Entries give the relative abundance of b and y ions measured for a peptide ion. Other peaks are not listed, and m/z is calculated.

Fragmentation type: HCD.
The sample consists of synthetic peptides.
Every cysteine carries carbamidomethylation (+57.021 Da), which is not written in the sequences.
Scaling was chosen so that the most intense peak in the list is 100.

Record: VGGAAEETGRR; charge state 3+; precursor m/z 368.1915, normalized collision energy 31
[157.097, 4] "b2"
[175.119, 13] "y1"
[214.119, 1] "b3"
[245.148, 5] "y4²⁺"
[309.670, 7] "y5²⁺"
[374.191, 3] "y6²⁺"
[388.242, 1] "y3"
[409.709, 11] "y7²⁺"
[445.228, 4] "y8²⁺"
[473.739, 24] "y9²⁺"
[489.289, 3] "y4"
[502.249, 100] "y10²⁺"
[618.332, 2] "y5"
[747.374, 1] "y6"

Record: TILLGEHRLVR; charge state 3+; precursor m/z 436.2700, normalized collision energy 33
[175.119, 10] "y1"
[215.139, 12] "b2"
[328.223, 2] "b3"
[340.719, 13] "y5²⁺"
[387.271, 2] "y3"
[433.751, 15] "y7²⁺"
[490.293, 27] "y8²⁺"
[546.835, 100] "y9²⁺"
[603.378, 5] "y10²⁺"

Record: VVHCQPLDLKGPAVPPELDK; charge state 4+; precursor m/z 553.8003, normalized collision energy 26
[147.113, 4] "y1"
[301.163, 3] "y5²⁺"
[336.203, 4] "b3"
[349.690, 100] "y6²⁺"
[361.176, 6] "b6²⁺"
[375.224, 3] "y3"
[417.718, 2] "b7²⁺"
[472.587, 2] "b13³⁺"
[496.234, 1] "b4"
[530.303, 2] "y15³⁺"
[601.319, 38] "y5"
[624.292, 19] "b5"
[632.369, 1] "y12²⁺"
[689.363, 3] "b19³⁺"
[689.882, 12] "y13²⁺"
[698.372, 57] "y6"
[708.377, 46] "b13²⁺"
[746.424, 1] "y14²⁺"
[757.911, 45] "b14²⁺"
[794.951, 4] "y15²⁺"
[834.429, 5] "b7"
[949.456, 7] "b8"
[1022.552, 2] "y10"
[1062.540, 13] "b9"

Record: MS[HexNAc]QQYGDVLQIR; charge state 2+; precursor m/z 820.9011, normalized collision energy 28
[175.119, 15] "y1"
[288.203, 16] "y2"
[416.262, 22] "y3"
[422.159, 1] "b2"
[482.267, 1] "y8²⁺"
[529.346, 30] "y4"
[546.296, 3] "y9²⁺"
[628.414, 35] "y5"
[743.441, 12] "y6"
[800.462, 100] "y7"
[963.526, 91] "y8"
[1091.584, 44] "y9"
[1219.643, 7] "y10"

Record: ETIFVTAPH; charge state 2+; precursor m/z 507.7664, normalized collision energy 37
[156.077, 26] "y1"
[231.098, 10] "b2"
[253.130, 100] "y2"
[324.167, 11] "y3"
[344.182, 2] "b3"
[425.214, 17] "y4"
[524.283, 12] "y5"
[671.351, 8] "y6"

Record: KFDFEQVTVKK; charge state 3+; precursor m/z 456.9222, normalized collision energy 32
[147.113, 23] "y1"
[238.166, 13] "y4²⁺"
[275.208, 69] "y2"
[276.171, 7] "b2"
[287.700, 4] "y5²⁺"
[334.158, 3] "b5²⁺"
[374.276, 27] "y3"
[391.198, 26] "b3"
[475.324, 100] "y4"
[489.785, 4] "y8²⁺"
[498.245, 1] "b8²⁺"
[538.266, 46] "b4"
[547.298, 4] "y9²⁺"
[574.392, 41] "y5"
[620.832, 4] "y10²⁺"
[667.309, 40] "b5"
[702.451, 13] "y6"
[795.367, 23] "b6"
[831.493, 6] "y7"
[894.436, 3] "b7"
[978.562, 3] "y8"

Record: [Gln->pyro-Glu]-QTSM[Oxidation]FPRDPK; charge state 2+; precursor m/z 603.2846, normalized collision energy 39
[147.113, 26] "y1"
[244.166, 100] "y2"
[300.119, 2] "b3"
[447.154, 4] "b4"
[515.294, 1] "y4"
[612.346, 11] "y5"
[759.415, 3] "y6"
[962.404, 13] "b8"

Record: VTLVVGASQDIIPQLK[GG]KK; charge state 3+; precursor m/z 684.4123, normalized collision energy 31
[147.113, 3] "y1"
[201.123, 20] "b2"
[275.208, 4] "y2"
[314.207, 25] "b3"
[413.276, 22] "b4"
[428.274, 8] "y6²⁺"
[484.816, 1] "y7²⁺"
[512.344, 3] "b5"
[517.346, 6] "y3"
[598.872, 2] "y9²⁺"
[630.430, 4] "y4"
[662.901, 4] "y10²⁺"
[706.417, 18] "y11²⁺"
[727.435, 1] "b8"
[741.936, 11] "y12²⁺"
[758.488, 1] "y5"
[770.446, 82] "y13²⁺"
[819.981, 90] "y14²⁺"
[855.541, 100] "y6"
[869.515, 36] "y15²⁺"
[926.057, 17] "y16²⁺"
[968.625, 22] "y7"
[976.581, 4] "y17²⁺"
[1081.709, 8] "y8"
[1196.736, 8] "y9"
[1324.795, 2] "y10"
[1411.827, 2] "y11"

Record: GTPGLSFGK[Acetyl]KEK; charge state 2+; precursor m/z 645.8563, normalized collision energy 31
[147.113, 2] "y1"
[159.076, 2] "b2"
[276.155, 1] "y2"
[313.151, 1] "b4"
[404.250, 2] "y3"
[489.785, 3] "y8²⁺"
[518.295, 3] "y9²⁺"
[566.822, 100] "y10²⁺"
[617.346, 2] "y11²⁺"
[631.377, 5] "y5"
[778.446, 5] "y6"
[865.478, 15] "y7"
[978.562, 3] "y8"
[1035.583, 8] "y9"
[1132.636, 7] "y10"

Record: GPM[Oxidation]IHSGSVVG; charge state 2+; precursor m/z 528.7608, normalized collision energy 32
[155.081, 2] "b2"
[175.108, 56] "y2"
[302.117, 4] "b3"
[320.150, 3] "b6²⁺"
[348.660, 2] "b7²⁺"
[392.176, 12] "b8²⁺"
[415.201, 5] "b4"
[441.711, 23] "b9²⁺"
[491.245, 3] "b10²⁺"
[552.260, 12] "b5"
[639.292, 9] "b6"
[642.321, 3] "y7"
[696.313, 7] "b7"
[783.345, 39] "b8"
[882.414, 100] "b9"